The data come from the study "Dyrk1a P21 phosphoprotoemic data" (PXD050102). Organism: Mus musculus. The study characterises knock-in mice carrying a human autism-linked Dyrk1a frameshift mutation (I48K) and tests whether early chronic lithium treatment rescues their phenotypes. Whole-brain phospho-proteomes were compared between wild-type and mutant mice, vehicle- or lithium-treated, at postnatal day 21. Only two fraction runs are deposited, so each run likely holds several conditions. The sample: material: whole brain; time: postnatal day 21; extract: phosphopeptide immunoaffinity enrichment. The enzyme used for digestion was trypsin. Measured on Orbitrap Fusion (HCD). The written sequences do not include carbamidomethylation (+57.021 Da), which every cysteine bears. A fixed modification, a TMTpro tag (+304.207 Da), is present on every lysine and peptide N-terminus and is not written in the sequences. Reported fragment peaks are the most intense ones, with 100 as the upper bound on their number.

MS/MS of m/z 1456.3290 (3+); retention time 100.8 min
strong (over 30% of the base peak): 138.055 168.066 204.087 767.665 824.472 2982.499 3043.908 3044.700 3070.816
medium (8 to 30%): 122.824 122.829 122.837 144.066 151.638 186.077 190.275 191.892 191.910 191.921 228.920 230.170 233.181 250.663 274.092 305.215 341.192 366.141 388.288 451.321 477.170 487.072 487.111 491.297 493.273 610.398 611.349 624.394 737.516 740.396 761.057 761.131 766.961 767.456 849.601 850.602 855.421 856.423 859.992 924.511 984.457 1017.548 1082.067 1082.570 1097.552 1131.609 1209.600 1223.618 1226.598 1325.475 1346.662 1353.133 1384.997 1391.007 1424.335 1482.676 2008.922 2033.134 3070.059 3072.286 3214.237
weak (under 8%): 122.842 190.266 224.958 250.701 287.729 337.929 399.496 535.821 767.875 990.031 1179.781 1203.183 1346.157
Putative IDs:
1) KLPYHLGDDAEEGEVS[Phospho]DEDS[Phospho]ADEIEDECK | probable, 90%
Elemental formula: C159[13C]21H281N37[15N]6O75P2S; Calculated mass: 4365.9219 Da; Matched intensity: 24%; Bonds covered: 17 of 28; Organism: Mus musculus; Observed mass: 4365.965 Da
Matched peaks: b9++ (824.472), y1 (451.321), b1 (737.516), b11++ (924.511), y7 (1226.598), b5++ (624.394), y5 (984.457), b13++ (1017.548), b2 (850.602), b14++ iso1 (1082.570), b8++ iso1 (767.456), b15++ (1131.609), b17-H3PO4++ (1223.618), y2 (611.349), y6 (1097.552), whole tag (305.215), y3 (740.396), b14++ (1082.067), b10++ (859.992), b8++ (766.961), y4 iso1 (856.423), y4 (855.421)